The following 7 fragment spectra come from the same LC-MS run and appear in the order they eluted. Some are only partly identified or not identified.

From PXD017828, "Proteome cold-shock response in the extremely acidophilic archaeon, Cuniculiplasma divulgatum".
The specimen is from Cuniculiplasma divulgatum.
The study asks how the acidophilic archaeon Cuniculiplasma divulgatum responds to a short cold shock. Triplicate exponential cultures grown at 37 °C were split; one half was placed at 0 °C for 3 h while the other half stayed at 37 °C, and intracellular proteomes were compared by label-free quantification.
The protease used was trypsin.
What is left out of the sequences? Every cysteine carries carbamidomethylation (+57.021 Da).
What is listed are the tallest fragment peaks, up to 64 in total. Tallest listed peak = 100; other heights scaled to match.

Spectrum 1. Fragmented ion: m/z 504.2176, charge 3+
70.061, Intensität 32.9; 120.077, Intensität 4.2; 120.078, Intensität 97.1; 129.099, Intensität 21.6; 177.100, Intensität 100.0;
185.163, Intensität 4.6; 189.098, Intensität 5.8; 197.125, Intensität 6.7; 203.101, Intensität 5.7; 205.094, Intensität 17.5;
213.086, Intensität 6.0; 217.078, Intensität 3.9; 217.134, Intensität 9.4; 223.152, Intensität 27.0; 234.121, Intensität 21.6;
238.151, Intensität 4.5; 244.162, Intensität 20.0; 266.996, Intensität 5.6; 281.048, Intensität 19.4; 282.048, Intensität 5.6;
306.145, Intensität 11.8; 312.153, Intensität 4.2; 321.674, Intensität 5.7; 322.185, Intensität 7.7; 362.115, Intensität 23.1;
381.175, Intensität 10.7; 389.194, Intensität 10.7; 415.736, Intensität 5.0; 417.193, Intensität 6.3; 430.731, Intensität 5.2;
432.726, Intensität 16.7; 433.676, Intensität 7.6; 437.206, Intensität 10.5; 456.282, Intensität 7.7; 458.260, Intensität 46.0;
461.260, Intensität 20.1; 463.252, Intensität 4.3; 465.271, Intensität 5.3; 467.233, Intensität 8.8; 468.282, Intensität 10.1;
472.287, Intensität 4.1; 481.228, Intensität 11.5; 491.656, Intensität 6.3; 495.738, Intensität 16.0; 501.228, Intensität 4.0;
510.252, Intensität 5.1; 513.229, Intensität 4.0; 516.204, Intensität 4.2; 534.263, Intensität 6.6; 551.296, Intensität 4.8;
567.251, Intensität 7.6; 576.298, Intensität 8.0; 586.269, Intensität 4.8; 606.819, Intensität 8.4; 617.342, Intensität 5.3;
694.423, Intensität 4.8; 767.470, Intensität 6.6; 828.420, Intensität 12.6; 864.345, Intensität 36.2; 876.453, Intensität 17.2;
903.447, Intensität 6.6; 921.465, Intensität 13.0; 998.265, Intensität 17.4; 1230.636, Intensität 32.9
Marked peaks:
b5-H2O^2	306.145
b4	516.204
y7-H2O	864.345
Proposed peptides:
  DRDEIADDYNER (45%)
  something unlisted (55%)

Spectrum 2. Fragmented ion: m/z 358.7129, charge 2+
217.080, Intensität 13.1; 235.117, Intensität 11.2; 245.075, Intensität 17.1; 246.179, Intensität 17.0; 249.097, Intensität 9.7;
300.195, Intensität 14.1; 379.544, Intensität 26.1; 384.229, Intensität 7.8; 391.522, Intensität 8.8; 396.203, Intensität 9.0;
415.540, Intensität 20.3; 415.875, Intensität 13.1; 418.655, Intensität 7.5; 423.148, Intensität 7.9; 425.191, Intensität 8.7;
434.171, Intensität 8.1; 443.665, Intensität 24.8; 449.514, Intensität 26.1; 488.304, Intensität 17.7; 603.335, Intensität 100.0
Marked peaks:
y6	603.335
Proposed peptides:
  LGIETAL (30%)
  something unlisted (70%)

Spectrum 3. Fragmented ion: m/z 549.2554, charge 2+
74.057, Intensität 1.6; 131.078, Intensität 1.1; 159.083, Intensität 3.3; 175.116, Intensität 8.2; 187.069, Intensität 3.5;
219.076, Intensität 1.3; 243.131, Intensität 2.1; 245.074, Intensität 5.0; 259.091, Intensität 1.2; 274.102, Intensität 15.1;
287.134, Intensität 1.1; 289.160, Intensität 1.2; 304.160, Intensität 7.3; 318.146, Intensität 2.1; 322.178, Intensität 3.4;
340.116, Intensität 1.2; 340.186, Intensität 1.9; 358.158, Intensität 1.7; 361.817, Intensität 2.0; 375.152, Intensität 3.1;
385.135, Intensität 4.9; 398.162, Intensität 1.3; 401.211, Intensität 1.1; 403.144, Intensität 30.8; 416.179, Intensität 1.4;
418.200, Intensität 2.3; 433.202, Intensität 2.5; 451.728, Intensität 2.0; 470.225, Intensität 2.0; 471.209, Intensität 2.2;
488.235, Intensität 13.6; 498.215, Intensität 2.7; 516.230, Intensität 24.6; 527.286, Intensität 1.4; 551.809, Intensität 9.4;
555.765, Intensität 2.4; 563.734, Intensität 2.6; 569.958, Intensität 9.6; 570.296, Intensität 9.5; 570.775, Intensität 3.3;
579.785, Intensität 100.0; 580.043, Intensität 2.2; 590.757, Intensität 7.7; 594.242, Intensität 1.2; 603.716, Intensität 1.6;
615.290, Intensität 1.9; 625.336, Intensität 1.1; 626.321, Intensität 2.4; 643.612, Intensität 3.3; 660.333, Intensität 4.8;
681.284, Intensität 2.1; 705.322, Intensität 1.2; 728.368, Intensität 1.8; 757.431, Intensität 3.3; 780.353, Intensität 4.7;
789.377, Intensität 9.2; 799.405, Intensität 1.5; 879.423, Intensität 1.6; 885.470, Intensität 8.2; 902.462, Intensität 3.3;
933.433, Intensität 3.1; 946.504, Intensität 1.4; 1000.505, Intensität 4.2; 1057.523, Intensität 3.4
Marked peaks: nothing assigned
Proposed peptides: no peptide assigned

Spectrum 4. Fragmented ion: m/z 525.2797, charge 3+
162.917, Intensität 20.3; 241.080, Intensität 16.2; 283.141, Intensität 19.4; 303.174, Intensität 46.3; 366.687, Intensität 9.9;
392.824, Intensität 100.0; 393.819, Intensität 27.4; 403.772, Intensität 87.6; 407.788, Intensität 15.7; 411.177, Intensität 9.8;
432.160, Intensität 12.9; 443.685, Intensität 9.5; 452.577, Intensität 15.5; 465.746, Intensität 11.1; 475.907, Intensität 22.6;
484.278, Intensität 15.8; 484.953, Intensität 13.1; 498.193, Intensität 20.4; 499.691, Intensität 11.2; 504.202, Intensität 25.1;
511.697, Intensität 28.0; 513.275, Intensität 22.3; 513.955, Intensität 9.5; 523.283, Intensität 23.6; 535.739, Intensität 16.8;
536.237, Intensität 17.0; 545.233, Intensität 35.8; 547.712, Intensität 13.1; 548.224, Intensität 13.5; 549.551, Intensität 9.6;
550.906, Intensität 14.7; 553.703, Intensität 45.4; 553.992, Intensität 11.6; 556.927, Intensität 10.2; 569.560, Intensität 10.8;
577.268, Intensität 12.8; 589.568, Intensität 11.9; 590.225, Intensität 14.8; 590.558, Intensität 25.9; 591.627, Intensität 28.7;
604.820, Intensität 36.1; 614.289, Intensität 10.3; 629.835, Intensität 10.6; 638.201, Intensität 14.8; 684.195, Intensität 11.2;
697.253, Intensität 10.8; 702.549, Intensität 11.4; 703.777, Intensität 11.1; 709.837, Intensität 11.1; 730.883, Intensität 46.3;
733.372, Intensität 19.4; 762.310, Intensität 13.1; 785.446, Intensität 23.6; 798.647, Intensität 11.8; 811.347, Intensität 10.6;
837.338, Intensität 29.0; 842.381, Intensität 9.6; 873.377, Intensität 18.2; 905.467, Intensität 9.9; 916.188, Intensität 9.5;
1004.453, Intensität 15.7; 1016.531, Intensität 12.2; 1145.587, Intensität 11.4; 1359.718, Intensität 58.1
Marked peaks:
y2	303.174
y10^2	629.835
y12^2	730.883
y8	1016.531
y9	1145.587
y11	1359.718
Proposed peptides:
  ITTIEEIKEVDQR (55%)
  something unlisted (45%)

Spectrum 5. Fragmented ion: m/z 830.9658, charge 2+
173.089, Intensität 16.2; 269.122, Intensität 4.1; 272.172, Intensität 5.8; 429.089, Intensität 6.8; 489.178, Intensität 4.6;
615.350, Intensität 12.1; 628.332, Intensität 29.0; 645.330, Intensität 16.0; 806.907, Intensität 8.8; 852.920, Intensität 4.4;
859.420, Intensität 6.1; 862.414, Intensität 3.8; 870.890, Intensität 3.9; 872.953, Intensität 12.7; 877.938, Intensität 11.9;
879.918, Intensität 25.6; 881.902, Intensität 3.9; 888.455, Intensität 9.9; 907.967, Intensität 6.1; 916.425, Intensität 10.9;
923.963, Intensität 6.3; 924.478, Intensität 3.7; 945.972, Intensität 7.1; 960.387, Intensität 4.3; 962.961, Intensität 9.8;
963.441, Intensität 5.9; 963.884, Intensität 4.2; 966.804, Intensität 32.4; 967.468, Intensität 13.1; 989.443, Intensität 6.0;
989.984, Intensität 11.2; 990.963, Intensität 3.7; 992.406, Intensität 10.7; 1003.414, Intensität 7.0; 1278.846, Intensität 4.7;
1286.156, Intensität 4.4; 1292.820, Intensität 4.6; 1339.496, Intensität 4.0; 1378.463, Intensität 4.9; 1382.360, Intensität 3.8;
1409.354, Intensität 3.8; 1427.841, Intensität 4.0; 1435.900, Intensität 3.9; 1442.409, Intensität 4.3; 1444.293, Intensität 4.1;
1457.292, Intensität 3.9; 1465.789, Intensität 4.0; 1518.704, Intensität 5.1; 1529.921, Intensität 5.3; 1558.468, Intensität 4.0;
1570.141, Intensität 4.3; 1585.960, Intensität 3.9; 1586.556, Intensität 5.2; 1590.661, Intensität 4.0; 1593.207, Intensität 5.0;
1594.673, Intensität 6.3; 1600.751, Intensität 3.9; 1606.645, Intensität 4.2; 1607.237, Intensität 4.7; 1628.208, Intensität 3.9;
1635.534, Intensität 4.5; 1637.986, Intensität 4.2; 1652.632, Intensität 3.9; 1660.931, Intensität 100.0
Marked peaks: nothing assigned
Proposed peptides: unidentified

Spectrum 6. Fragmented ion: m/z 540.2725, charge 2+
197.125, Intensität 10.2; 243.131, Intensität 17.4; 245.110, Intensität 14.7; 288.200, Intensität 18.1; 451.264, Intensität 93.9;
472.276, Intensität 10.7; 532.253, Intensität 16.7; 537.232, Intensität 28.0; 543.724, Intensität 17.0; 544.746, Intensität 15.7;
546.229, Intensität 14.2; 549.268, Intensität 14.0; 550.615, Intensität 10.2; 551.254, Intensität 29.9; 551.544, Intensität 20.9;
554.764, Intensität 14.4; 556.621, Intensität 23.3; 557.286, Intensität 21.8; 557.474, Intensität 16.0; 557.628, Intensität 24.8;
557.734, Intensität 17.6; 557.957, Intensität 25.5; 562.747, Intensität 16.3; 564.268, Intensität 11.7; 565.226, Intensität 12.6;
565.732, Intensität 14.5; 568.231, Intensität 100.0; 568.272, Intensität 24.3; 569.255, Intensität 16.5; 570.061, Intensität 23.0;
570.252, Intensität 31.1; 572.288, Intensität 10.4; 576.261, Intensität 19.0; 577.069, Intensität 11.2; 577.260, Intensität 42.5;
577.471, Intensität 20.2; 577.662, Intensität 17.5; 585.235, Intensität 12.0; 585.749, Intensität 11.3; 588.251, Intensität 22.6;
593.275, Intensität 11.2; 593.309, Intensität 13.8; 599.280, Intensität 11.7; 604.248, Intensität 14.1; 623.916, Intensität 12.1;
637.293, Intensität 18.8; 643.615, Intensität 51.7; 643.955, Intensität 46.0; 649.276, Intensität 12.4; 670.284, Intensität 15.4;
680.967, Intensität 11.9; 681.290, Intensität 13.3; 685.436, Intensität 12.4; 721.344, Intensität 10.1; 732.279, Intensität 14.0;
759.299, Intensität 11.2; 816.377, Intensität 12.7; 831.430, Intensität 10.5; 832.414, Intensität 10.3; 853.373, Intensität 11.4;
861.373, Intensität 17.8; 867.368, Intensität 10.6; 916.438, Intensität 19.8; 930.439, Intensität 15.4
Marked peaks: nothing assigned
Proposed peptides: unassigned

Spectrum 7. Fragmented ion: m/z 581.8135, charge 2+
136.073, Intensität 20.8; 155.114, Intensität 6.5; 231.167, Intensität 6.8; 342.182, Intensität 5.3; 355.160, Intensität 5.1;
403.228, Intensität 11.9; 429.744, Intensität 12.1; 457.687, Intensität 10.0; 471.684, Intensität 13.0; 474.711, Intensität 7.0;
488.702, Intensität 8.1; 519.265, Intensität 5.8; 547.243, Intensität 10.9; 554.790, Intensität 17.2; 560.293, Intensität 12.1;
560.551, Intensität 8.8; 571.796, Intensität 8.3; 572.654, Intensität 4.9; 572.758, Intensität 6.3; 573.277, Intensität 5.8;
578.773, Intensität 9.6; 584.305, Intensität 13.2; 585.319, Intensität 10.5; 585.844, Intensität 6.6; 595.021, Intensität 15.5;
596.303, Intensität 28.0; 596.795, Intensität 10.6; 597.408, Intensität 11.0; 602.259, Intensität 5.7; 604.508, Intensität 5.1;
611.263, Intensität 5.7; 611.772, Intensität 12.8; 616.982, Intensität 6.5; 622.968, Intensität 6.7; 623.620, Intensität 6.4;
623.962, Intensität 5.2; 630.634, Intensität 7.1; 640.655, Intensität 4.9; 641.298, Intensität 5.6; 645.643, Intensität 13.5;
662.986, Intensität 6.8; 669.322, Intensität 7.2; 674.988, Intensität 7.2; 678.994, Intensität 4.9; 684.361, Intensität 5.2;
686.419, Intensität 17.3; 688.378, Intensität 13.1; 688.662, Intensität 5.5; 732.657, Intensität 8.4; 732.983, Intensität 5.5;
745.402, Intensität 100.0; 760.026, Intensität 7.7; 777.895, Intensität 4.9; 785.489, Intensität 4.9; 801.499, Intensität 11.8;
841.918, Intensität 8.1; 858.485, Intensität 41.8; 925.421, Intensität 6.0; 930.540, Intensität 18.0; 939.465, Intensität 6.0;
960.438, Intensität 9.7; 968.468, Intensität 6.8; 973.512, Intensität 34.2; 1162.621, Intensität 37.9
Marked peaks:
y5	597.408
y7	801.499
y8	930.540
parent	1162.621
Proposed peptides:
  TMEGFPVIIR (55%)
  something unlisted (45%)